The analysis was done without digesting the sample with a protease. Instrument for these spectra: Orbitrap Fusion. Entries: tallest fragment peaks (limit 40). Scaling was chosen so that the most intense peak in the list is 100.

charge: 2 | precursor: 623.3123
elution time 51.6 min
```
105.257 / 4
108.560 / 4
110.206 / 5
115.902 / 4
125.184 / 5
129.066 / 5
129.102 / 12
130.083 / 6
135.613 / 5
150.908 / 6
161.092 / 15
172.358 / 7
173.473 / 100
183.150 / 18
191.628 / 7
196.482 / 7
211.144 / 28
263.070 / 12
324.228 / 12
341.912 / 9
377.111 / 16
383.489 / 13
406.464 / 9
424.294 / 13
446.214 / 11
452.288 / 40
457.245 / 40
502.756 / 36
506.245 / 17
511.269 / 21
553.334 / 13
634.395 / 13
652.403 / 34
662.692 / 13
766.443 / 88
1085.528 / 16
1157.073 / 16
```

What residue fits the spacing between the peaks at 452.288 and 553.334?
Subtraction gives 101.046, which matches the residue mass of threonine (T) (101.048).

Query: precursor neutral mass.
M = (m/z − 1.00728) × 2 = 1244.610 Da.

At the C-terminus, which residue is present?
Alanine, A.

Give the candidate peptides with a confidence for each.
LPIGATVNM(ox)DGAA, 0.99

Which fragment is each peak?
- int(GA), 129.07
- y2, 161.09
- a2, 183.15
- b2, 211.14
- int(M(ox)D), 263.07
- b3, 324.23
- int(NM(ox)D), 377.11
- a5, 424.29
- b5, 452.29
- b6, 553.33
- b7-H2O, 634.40
- b7, 652.40
- b8, 766.44
- b11, 1085.53

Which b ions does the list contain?
b2, b3, b5, b6, b7, b8 and b11.

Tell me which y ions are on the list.
y2.

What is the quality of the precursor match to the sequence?
m/z (calc) = 623.3108; error = +2.4 ppm.